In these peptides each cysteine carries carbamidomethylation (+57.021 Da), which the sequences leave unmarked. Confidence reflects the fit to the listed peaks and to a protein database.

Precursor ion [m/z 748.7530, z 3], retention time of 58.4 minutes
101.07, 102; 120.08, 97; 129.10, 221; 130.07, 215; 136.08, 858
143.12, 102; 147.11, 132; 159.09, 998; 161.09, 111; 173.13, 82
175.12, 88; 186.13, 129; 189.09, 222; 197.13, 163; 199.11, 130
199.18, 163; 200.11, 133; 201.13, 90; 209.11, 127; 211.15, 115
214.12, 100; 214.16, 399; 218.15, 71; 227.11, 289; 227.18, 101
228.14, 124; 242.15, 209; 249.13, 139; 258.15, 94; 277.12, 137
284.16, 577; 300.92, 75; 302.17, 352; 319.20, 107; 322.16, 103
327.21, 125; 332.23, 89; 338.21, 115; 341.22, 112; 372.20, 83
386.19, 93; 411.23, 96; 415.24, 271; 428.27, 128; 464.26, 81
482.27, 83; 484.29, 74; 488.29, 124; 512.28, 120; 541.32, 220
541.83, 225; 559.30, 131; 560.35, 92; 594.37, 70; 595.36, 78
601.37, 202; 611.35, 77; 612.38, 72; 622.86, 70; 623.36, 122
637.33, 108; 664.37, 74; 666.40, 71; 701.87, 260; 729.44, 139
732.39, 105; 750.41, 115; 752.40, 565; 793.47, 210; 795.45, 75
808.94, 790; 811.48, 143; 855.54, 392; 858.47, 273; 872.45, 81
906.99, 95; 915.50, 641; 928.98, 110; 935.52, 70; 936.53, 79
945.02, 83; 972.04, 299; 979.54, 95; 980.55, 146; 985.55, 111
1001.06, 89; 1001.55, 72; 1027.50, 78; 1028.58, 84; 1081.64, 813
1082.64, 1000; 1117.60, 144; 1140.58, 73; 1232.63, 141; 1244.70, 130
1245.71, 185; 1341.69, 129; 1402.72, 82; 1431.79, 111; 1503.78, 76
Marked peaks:
imm Q: 101.07
y1-H2O: 129.10
y1: 147.11
a2: 161.09
b2: 189.09
y2-NH3: 201.13
y2: 218.15
b3-H2O: 284.16
b3: 302.17
y3: 319.20
internal LNV: 327.21
internal LLN: 341.22
b5-NH3: 512.28
y11²⁺: 559.30
y5: 560.35
b6-NH3: 611.35
y14²⁺: 701.87
y7: 732.39
y15²⁺: 752.40
y16²⁺: 808.94
y17²⁺: 858.47
y18²⁺: 915.50
y19²⁺: 972.04
y20²⁺: 1028.58
y11: 1117.60
y12: 1232.63
y14: 1402.72
y15: 1503.78
Ranked matches:
* TSLLNVLTGIDGAEKGDIQTAK	0.99
Modified residues: none; Residues whose order the peaks leave open: T1-S2, G9-I10, G12-K15, G16-D17, I18-Q19
Looks chimeric with: QILSGIAQWYPEPEALIGKK, charge 3, m/z 747.76; its peaks: b2 242.15, y3 332.23, b6 612.38, b8 811.48, y8 855.54, y10 1081.64, y11 1244.70

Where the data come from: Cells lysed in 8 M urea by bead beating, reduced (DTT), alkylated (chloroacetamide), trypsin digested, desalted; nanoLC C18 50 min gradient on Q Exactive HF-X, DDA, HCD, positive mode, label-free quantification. Conditions of this sample: material: bacterial cells; medium: meat simulation medium; time: exponential growth phase. The protease here was trypsin. Precursors were fragmented using HCD; instrument: Q Exactive HF-X.